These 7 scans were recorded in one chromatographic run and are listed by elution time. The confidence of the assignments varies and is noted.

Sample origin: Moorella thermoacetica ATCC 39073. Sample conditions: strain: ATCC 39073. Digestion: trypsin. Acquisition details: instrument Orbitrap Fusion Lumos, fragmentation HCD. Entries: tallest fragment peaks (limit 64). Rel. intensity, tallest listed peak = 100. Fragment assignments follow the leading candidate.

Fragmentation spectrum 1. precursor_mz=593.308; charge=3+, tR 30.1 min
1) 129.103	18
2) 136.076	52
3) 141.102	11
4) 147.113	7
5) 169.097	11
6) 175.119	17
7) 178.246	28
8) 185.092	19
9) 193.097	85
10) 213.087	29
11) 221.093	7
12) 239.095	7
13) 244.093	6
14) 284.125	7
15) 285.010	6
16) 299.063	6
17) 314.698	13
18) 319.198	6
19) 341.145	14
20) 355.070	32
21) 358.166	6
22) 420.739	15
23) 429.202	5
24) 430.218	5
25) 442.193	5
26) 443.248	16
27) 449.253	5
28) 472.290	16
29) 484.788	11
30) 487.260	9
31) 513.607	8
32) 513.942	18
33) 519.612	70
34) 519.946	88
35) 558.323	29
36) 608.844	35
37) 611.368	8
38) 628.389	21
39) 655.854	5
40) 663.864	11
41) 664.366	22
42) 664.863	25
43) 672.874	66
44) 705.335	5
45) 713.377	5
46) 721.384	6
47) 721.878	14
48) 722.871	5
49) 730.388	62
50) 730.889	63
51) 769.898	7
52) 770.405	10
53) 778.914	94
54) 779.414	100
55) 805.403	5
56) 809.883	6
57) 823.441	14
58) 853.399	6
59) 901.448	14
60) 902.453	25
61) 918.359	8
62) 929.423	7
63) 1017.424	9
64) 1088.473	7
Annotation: 136.076 [immonium Y], 175.119 [y(1)], 185.092 [int. PD-CO], 193.097 [a(2)], 213.087 [int. PD], 221.093 [b(2)], 244.093 [int. DQ], 314.698 [y(5)^2], 341.145 [int. PDQ], 420.739 [y(7)^2], 442.193 [int. PDQT], 472.290 [y(4)], 484.788 [y(8)^2], 487.260 [y(12)^3], 519.612 [y(13)^3], 519.946 [y(13)^3 iso1], 558.323 [y(9)^2], 608.844 [y(10)^2], 611.368 [y(5)-NH3], 628.389 [y(5)], 663.864 [y(11)-H2O^2], 664.366 [y(11)-NH3^2], 664.863 [y(11)-NH3^2 iso1], 672.874 [y(11)^2], 721.384 [y(12)-H2O^2], 721.878 [y(12)-NH3^2], 730.388 [y(12)^2], 730.889 [y(12)^2 iso1], 770.405 [y(13)-NH3^2], 778.914 [y(13)^2], 779.414 [y(13)^2 iso1], 823.441 [y(7)-NH3]
Top hit: GYPDQTFKPDRPISR via the M+1 peak (high, 99%)
Mods: none; Formula: C79H121N23O24; Monoisotopic mass: 1775.8955 Da

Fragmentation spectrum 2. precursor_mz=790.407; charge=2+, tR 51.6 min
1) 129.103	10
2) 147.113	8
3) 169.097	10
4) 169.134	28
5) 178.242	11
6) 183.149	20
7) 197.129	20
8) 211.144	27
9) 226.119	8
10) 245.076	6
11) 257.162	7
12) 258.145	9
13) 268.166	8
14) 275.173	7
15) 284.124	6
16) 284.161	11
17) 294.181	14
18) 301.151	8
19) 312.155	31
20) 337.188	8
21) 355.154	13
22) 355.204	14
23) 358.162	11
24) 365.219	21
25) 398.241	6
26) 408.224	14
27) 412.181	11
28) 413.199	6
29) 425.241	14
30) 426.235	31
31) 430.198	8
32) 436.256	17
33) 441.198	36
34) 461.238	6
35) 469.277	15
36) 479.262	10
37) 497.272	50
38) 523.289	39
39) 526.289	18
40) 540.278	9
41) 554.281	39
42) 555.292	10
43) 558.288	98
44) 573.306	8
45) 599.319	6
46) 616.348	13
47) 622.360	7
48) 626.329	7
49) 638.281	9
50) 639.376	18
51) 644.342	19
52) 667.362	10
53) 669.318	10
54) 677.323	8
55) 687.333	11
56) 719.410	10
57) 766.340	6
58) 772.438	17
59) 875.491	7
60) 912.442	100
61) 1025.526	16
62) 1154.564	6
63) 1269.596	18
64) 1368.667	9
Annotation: 129.103 [y(1)-H2O], 147.113 [y(1)], 183.149 [a(2)], 211.144 [b(2)], 257.162 [y(2)-H2O], 258.145 [y(2)-NH3], 275.173 [y(2)], 284.124 [int. EPG], 312.155 [int. PVD], 358.162 [int. DEL], 412.181 [int. QEPG], 425.241 [b(4)], 441.198 [int. PVDE], 461.238 [y(4)], 526.289 [a(5)], 540.278 [y(5)-H2O], 554.281 [b(5)], 558.288 [y(5)], 638.281 [int. PQEPGE], 639.376 [a(6)], 667.362 [b(6)], 669.318 [y(6)-H2O], 687.333 [y(6)], 912.442 [y(8)], 1025.526 [y(9)], 1154.564 [y(10)], 1269.596 [y(11)], 1368.667 [y(12)]
Top hit: LPVDELPQEPGEQK via the M+1 peak (high, 99%)
Mods: none; Formula: C69H111N17O25; Monoisotopic mass: 1577.7937 Da

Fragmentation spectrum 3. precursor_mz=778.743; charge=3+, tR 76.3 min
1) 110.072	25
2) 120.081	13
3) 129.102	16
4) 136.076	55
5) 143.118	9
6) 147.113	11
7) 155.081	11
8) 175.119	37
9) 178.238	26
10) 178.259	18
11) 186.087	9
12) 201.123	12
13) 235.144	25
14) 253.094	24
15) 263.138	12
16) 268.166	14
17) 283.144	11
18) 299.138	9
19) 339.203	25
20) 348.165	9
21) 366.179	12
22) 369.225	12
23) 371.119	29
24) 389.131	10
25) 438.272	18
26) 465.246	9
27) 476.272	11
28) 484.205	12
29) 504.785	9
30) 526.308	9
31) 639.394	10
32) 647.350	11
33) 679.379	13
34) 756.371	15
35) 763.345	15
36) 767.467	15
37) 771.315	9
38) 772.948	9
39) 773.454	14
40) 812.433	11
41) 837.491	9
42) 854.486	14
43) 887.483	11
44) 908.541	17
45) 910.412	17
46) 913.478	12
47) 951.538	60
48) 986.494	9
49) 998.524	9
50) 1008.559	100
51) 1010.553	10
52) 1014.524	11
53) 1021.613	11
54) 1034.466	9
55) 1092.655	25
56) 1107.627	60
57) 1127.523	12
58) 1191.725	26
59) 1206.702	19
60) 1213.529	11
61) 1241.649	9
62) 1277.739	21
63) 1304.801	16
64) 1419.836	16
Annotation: 110.072 [immonium H], 155.081 [int. PG], 175.119 [y(1)], 268.166 [int. PGI], 299.138 [int. GPSG], 339.203 [int. PGIA], 371.119 [b(4)-H2O], 389.131 [b(4)], 438.272 [int. PGIAV], 476.272 [y(9)^2], 484.205 [b(5)-H2O], 504.785 [y(10)^2], 526.308 [y(4)], 639.394 [y(5)], 771.315 [b(8)-H2O], 772.948 [y(16)^2], 773.454 [y(16)^2 iso1], 854.486 [y(8)], 951.538 [y(9)], 1008.559 [y(10)], 1107.627 [y(11)], 1127.523 [b(12)], 1206.702 [y(12)], 1277.739 [y(13)]
Top hit: ESGDLEGTPGIAVVGPSGALTLHR via the M+1 peak (high, 99%)
Mods: none; Formula: C100H165N29O35; Monoisotopic mass: 2332.2023 Da

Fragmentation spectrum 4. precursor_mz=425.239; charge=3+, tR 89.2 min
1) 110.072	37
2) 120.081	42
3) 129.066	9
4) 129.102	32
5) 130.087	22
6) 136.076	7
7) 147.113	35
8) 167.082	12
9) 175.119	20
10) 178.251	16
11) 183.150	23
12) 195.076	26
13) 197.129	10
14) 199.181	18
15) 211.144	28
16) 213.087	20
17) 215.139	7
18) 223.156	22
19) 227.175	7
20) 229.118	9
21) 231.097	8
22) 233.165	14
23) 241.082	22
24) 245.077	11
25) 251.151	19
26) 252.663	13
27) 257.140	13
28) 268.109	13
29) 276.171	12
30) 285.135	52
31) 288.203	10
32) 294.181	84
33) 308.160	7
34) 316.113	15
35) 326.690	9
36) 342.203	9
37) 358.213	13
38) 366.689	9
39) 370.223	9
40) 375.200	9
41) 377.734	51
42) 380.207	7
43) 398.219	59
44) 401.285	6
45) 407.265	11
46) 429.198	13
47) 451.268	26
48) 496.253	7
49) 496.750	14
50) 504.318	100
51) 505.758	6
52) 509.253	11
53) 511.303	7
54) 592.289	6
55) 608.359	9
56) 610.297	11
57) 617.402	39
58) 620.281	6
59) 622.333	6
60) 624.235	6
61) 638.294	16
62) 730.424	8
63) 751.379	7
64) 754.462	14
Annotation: 110.072 [immonium H], 120.081 [immonium F], 129.102 [y(1)-H2O], 130.087 [y(1)-NH3], 147.113 [y(1)], 183.150 [int. IP-CO], 211.144 [int. IP], 223.156 [int. HI-CO], 231.097 [a(2)], 241.082 [b(2)-H2O], 251.151 [int. HI], 252.663 [y(4)^2], 257.140 [int. FH-CO], 276.171 [y(2)-H2O], 285.135 [int. FH], 294.181 [y(2)], 358.213 [int. PIF], 377.734 [y(6)^2], 398.219 [int. LFH], 407.265 [y(3)], 451.268 [y(7)^2], 504.318 [y(4)], 511.303 [int. LFHI], 617.402 [y(5)], 638.294 [b(5)-H2O], 751.379 [b(6)-H2O], 754.462 [y(6)]
Top hit: EELFHIPIFK via the M+1 peak (medium, 65%); alternatively EELFHIPLFK via the M+1 peak (very low, 35%)
These differ only by I and L, which have the same mass.

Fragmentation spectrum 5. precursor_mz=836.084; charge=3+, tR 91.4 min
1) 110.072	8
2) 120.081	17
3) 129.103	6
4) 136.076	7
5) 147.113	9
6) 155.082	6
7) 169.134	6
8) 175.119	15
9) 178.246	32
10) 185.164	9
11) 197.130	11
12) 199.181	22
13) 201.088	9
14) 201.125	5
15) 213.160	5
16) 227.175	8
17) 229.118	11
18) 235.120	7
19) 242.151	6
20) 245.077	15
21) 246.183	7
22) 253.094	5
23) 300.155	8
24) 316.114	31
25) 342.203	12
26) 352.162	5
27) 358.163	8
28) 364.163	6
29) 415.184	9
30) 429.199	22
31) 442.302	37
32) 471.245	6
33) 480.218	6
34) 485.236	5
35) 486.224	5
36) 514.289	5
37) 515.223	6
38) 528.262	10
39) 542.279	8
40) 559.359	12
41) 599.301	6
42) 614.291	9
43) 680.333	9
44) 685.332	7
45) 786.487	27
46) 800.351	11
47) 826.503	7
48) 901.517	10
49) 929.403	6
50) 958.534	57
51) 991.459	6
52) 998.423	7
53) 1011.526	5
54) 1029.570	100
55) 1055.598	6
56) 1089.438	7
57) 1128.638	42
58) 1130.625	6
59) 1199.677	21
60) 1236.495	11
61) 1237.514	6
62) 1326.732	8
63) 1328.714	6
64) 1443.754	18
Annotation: 110.072 [immonium H], 120.081 [immonium F], 129.103 [y(1)-H2O], 136.076 [immonium Y], 147.113 [y(1)], 246.183 [y(2)], 253.094 [b(2)], 352.162 [b(3)], 442.302 [y(4)], 515.223 [b(4)], 614.291 [b(5)], 685.332 [b(6)], 800.351 [b(7)], 826.503 [y(8)], 929.403 [b(8)], 1055.598 [y(11)], 1089.438 [b(9)], 1236.495 [b(10)]
Top hit: HDVYVADEC[Carbamidomethyl]FLTGTAAEAIPVVK via the M+1 peak (high, 99%)
Mods: carbamidomethylation on C9; Formula: C112H173N27O36S; Monoisotopic mass: 2504.2257 Da

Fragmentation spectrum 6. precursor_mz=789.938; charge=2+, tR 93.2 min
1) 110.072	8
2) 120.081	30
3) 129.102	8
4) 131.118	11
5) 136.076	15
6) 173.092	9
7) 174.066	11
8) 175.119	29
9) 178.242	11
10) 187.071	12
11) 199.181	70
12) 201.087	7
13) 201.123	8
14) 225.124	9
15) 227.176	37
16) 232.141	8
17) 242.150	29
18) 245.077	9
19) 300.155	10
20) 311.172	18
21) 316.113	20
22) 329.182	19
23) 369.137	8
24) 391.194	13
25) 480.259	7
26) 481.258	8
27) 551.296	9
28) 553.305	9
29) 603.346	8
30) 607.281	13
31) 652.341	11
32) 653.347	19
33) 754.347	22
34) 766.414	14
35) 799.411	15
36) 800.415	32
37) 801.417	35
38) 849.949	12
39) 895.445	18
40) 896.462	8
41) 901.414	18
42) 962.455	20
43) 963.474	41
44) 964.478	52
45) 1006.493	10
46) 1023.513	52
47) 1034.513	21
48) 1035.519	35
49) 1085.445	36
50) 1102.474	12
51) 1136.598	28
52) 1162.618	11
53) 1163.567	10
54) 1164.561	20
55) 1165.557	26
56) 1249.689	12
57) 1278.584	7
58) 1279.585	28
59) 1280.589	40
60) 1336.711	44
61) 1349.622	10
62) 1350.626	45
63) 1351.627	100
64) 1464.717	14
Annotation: 136.076 [immonium Y], 175.119 [y(1)], 225.124 [b(2)-NH3], 242.150 [b(2)], 311.172 [b(3)-H2O], 329.182 [b(3)], 391.194 [y(3)], 603.346 [y(5)], 766.414 [y(6)], 895.445 [y(7)], 1006.493 [y(8)-NH3], 1023.513 [y(8)], 1136.598 [y(9)], 1249.689 [y(10)], 1336.711 [y(11)]
Top hit: LQSLIQEYLVSER via the M+1 peak (fairly high, 90%)
Mods: none; Formula: C70H116N18O23; Monoisotopic mass: 1576.8461 Da

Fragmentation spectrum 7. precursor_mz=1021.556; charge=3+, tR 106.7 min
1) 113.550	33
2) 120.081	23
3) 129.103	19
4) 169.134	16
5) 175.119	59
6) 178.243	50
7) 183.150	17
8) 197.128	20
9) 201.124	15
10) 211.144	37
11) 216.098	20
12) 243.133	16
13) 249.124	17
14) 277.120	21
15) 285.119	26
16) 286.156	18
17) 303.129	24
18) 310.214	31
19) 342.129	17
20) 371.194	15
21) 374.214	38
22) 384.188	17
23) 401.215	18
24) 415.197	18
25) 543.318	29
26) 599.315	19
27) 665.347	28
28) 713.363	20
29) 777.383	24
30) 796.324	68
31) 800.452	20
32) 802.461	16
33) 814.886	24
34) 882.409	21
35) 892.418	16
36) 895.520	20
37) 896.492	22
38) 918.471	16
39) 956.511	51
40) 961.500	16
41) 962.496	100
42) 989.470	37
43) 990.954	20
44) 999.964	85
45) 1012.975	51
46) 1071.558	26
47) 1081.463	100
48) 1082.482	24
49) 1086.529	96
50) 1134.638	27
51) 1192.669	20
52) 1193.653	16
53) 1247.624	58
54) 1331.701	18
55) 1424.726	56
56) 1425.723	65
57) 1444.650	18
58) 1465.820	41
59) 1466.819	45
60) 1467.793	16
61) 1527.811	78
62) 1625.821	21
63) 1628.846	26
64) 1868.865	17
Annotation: 129.103 [y(1)-H2O], 183.150 [a(2)], 211.144 [b(2)], 310.214 [b(3)], 543.318 [y(5)], 800.452 [y(8)], 895.520 [b(10)], 1192.669 [b(13)-H2O], 1424.726 [y(14)], 1425.723 [y(14) iso1]
Top hit: LPVIGSSLGAVESIISLPATMSHGSLPGELK via the M+2 peak (low, 60%)